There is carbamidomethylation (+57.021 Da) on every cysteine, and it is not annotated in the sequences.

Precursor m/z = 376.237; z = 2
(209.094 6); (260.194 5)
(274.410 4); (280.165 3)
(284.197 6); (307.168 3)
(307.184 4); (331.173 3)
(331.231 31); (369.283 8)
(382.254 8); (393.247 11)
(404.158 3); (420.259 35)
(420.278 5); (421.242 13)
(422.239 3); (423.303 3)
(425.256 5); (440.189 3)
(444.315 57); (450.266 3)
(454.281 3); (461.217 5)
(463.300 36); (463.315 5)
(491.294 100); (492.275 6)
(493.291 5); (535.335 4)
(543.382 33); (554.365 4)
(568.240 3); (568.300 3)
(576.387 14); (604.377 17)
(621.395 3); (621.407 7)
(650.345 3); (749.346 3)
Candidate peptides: {"[-17.0265]-QPVLAIK": "strong"}
Modified residues: cyclisation to pyroglutamate on the N-terminus
Chemical formula: C36H62N8O9
Monoisotopic mass: 750.4640 Da
Intensity explained: 36%
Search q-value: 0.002
Source protein: Replication protein A 70 kDa DNA-binding subunit (RPA1, P27694)
Location: 373-379
Measured neutral mass: 750.459 Da
Residues the ladder does not order: Q1-P2, I6-K7
Ion assignments: b2 = 209.094, y2 = 260.194, a3 = 280.165, internal VLA = 284.197, y3 = 331.231, a4 = 393.247, b4 = 421.242, y4 = 444.315, b5 = 492.275, y5 = 543.382

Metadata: The sample analysed here came from Homo sapiens. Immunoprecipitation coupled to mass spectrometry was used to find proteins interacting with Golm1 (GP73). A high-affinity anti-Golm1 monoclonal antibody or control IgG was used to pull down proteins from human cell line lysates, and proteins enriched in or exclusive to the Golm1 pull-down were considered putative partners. Experimental condition: strain: HIEC-6; treatment: control IgG pull-down; extract: immunoprecipitation. Enzyme used for proteolysis: trypsin. Run on Bruker Daltonics timsTOF series.